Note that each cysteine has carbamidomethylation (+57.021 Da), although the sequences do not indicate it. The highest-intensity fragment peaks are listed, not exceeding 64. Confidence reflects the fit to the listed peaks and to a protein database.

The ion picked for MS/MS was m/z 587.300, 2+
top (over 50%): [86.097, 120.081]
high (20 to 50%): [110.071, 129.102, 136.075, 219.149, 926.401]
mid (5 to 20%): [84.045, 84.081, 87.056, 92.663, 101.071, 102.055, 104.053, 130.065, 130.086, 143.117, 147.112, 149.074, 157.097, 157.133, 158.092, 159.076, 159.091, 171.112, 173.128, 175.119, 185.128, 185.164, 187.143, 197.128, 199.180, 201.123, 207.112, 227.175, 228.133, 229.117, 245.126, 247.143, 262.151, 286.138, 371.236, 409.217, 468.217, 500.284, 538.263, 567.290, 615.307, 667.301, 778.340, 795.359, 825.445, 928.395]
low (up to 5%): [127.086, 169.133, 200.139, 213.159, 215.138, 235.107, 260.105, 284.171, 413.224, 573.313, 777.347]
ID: FSNPLDEPVR (0.85) / something else (0.15)
Mods: none | Molecular formula: C52H80N14O17 | Monoisotopic mass: 1172.5826 Da | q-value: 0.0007
Fragment matches: 84.05 immonium E-H2O, 86.10 immonium L/I, 87.06 immonium N, 102.06 immonium E, 120.08 immonium F, 158.09 y1-NH3, 175.12 y1, 207.11 a2, 235.11 b2, 371.24 y3, 413.22 y7++, 500.28 y4, 615.31 y5, 825.45 y7

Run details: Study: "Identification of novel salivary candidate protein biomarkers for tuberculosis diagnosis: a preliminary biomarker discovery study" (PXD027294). Biological source: Homo sapiens. Recorded for this sample: material: saliva. For digestion, trypsin was used. Recorded with HCD fragmentation (instrument: Q Exactive).